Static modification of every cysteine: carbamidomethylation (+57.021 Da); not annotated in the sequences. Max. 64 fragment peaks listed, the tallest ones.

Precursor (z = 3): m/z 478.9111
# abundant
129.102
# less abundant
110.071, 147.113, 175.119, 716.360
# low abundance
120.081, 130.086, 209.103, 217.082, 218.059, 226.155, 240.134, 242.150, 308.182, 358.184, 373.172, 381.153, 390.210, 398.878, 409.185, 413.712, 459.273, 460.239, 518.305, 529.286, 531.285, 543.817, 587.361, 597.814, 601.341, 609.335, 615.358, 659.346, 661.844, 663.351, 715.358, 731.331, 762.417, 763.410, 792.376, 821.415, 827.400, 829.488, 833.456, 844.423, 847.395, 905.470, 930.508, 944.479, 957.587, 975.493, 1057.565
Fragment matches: 175.12 = y1 | 587.36 = y5 | 829.49 = y7 | 957.59 = y8 | 543.82 = y9 2+ | 609.34 = y10 2+ | 218.06 = b2
Candidate: GCMEKIEKGQVR
Probability correct: 0.99
Could also be: -
Modified residues: only the fixed ones | Matched intensity: 15% | Backbone bonds with an ion: 6 of 11 | Protein match: Poly [ADP-ribose] polymerase 1 (PARP1, P09874) | Stretches of unproven order: G1-C2, I6-E7, K8-V11

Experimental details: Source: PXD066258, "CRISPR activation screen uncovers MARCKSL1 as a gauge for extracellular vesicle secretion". The sample material stems from Homo sapiens. Protein cleavage by trypsin. Precursors were fragmented using HCD.